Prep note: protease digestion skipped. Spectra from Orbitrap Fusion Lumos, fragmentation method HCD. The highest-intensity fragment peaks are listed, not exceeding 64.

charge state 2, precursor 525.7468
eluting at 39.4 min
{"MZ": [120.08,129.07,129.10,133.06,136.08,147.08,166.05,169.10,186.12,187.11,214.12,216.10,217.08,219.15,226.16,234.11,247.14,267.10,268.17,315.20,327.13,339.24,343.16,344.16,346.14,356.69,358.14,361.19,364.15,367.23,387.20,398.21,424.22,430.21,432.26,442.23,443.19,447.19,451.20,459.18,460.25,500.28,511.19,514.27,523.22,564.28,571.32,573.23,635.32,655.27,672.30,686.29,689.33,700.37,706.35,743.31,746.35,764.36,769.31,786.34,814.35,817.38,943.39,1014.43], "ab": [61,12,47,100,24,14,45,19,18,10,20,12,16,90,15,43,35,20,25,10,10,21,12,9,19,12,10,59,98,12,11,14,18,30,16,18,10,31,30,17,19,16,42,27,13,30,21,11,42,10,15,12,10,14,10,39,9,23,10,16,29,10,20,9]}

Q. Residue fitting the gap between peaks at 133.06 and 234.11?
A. For a gap of 101.05, the match is threonine (T), with residue mass 101.05.

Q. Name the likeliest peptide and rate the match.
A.
1) FVNVNDQTN, high, 99%

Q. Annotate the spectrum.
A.
y1: 133.06
y2: 234.11
b2: 247.14
b3: 361.19
b4: 460.25
b6: 689.33
b7: 817.38
y2-H2O: 216.10
y2-NH3: 217.08
y3-H2O: 344.16
y4-H2O: 459.18
y5-H2O: 573.23
y7-H2O: 786.34
b6-NH3: 672.30
a2: 219.15
a4: 432.26
int(NDQ): 358.14
int(NVND): 443.19
imm(F): 120.08

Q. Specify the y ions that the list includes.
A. y1 and y2.

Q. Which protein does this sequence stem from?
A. Carbamoyl-phosphate synthase [ammonia], mitochondrial (CPS1, P31327), residues 353 to 361.

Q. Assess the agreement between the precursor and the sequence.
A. A theoretical m/z of 525.7462 puts the error at +1.2 ppm.

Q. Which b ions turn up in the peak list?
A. b2, b3, b4, b6 and b7.